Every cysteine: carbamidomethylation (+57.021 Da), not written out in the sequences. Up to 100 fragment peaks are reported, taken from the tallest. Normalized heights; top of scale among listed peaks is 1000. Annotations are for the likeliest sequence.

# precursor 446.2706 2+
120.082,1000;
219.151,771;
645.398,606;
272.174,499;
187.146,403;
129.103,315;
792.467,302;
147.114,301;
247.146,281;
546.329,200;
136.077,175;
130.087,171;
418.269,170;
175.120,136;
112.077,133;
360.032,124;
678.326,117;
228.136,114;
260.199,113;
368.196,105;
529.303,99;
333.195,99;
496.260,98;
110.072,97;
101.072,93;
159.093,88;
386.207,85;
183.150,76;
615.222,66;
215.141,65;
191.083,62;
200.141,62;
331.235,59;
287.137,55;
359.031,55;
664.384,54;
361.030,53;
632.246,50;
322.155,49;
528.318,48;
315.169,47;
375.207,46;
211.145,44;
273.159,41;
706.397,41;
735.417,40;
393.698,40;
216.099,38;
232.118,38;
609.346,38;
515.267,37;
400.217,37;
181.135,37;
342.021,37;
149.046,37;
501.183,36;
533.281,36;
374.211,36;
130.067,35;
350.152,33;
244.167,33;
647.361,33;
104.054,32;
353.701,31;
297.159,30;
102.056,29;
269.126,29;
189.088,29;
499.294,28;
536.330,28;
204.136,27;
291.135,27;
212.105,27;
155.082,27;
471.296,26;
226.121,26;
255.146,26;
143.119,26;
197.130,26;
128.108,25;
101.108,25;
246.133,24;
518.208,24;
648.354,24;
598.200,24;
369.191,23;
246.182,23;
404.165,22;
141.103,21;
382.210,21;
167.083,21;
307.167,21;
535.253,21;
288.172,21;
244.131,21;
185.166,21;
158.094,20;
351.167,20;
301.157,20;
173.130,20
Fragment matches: 101.07: immonium Q, 101.11: immonium K, 120.08: immonium F, 129.10: y1-H2O, 130.09: y1-NH3, 147.11: y1, 200.14: int VQ-CO, 216.10: int QS, 219.15: a2, 228.14: int VQ, 247.15: b2, 260.20: y2, 269.13: int QSA-H2O, 287.14: int QSA, 297.16: int VQS-H2O, 315.17: int VQS, 331.24: y3, 375.21: int FVQ, 386.21: int VQSA, 418.27: y4, 528.32: y5-H2O, 529.30: y5-NH3, 546.33: y5, 645.40: y6, 792.47: y7
Putative IDs:
#1 VFVQSAIK	99%
Formula: C42H70N10O11; Theoretical neutral mass: 890.5226 Da; Error: +4.6 ppm; Explained intensity: 55%; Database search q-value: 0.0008
Likely also present: KDCNNPIYWK, charge 3, m/z 446.55; its peaks: 244.13: b2, 333.20: y2, 404.17: b3, 496.26: y3, 518.21: b4, 609.35: y4, 632.25: b5, 706.40: y5

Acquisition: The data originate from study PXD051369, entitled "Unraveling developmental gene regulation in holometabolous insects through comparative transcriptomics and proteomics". The sample originates from Bombyx mori. Sample details: material: whole animal; time: egg, freshly laid (white); stage: egg. Protease for the digest: trypsin. Run on Orbitrap Exploris 480, fragmented with HCD.